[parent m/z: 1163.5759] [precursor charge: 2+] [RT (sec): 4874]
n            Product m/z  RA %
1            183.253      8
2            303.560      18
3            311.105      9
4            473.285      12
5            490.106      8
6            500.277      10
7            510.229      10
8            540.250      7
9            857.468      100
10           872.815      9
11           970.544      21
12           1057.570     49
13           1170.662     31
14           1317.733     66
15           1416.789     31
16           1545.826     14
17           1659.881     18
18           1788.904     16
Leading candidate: GM(ox)YGIENEVFLSLPC(pam)ILNAR
Assignment confidence: probable, 90%
Runners-up: none
Modified residues: oxidation on M2 and propionamide on C15
From protein: L-lactate dehydrogenase B chain (LDHB, Q5E9B1)
Location: 280-299
Species: Bos taurus
Residues the ladder does not order: G1-I5, P14-I16, L17-R20
Ion assignments:
ion	m/z
y4	473.285
y7	857.468
y8	970.544
y9	1057.570
y10	1170.662
y11	1317.733
y12	1416.789
y13	1545.826
y14	1659.881
y15	1788.904
int(M(ox)Y)	311.105

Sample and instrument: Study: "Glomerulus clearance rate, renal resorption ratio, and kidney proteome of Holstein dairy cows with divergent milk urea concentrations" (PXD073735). Derived from Bos taurus. The protease here was trypsin. Instrument = Q Exactive HF.